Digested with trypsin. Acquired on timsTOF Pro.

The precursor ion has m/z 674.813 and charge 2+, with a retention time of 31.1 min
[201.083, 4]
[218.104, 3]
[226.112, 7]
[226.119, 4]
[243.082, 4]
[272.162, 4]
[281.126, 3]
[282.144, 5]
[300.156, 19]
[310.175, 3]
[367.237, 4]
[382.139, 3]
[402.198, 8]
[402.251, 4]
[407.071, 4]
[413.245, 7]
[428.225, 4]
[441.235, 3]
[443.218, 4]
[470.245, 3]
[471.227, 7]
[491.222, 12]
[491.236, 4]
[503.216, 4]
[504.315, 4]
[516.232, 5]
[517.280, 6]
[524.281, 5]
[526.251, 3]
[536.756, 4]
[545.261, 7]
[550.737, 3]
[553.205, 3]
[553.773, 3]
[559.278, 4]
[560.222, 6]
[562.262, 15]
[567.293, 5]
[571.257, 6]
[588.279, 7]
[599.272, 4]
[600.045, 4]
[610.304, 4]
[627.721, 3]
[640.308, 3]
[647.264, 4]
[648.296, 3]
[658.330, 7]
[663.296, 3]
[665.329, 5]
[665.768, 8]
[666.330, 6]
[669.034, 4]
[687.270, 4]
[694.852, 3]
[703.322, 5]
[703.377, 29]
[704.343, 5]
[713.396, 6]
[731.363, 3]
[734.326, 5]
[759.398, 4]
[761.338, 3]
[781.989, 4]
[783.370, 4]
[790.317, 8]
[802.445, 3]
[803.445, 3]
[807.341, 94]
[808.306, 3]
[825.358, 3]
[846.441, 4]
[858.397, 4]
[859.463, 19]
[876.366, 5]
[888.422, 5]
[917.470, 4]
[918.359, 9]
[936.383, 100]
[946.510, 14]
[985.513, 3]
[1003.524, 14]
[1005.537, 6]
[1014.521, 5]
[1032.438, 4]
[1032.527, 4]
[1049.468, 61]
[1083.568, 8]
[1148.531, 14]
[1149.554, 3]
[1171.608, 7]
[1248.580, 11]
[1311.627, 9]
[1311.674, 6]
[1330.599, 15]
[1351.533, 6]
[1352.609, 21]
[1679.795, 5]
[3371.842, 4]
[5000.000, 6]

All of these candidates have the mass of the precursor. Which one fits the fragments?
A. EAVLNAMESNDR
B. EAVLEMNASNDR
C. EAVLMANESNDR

EAVLEMNASNDR, candidate B.

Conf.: confident, 99%
Identified fragments:
m/z 491.222: y4
m/z 562.262: y5
m/z 807.341: y7
m/z 936.383: y8
m/z 1049.468: y9
m/z 1148.531: y10
m/z 300.156: b3
m/z 413.245: b4
m/z 858.397: b8
m/z 790.317: y7-NH3
m/z 918.359: y8-H2O
m/z 1032.438: y9-NH3
m/z 516.232: y9-H2O++
m/z 282.144: b3-H2O
m/z 524.281: b5-H2O
m/z 272.162: a3